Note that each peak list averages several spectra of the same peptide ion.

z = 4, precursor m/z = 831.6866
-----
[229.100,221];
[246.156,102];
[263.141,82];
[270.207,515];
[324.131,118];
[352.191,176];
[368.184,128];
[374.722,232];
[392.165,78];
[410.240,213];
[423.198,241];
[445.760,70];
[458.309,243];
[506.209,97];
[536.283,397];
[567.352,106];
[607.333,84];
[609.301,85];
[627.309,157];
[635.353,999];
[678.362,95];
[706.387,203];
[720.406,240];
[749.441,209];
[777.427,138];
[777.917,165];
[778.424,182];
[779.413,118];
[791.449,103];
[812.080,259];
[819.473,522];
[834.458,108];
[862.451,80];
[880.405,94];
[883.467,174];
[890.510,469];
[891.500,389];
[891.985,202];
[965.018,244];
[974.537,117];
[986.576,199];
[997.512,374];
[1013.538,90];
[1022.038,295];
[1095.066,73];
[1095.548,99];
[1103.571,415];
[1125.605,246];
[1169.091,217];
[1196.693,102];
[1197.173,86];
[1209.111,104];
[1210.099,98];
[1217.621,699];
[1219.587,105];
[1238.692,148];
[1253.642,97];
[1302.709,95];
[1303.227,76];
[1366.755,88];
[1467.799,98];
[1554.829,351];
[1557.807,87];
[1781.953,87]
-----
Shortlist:
1) AHDVIVIAAPMYNFNISTQLKNYFDLVAR (high)
Theoretical neutral mass: 3322.7173 Da
Bond coverage: 23 of 28
Taxon: Escherichia coli
Stretches of unproven order: A1-D3, F24-D25, L26-V27, A28-R29
Ions assigned: 229.100 int(PM) | 246.156 y2 | 324.131 b3 | 352.191 y6-NH3^2+ | 374.722 b7^2+ | 392.165 int(PMY) | 410.240 b8^2+ | 423.198 b4 | 445.760 b9^2+ | 458.309 y4 | 506.209 int(PMYN) | 536.283 b5 | 635.353 b6 | 720.406 y6 | 777.917 y13^2+ | 778.424 y13^2+ M+1 | 812.080 y20^3+ | 819.473 b8 | 834.458 y14^2+ | 883.467 y7 | 890.510 b9 | 891.500 b9 M+1 | 965.018 y16^2+ | 997.512 y8 | 1022.038 y17^2+ | 1095.066 y18-NH3^2+ | 1103.571 y18^2+ | 1125.605 y9 | 1169.091 y19^2+ | 1209.111 y20-NH3^2+ | 1217.621 y20^2+ | 1238.692 y10 | 1366.755 y11 | 1467.799 y12 | 1554.829 y13 | 1781.953 y15

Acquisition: The sample is from Escherichia coli. Fragment ions were generated by HCD.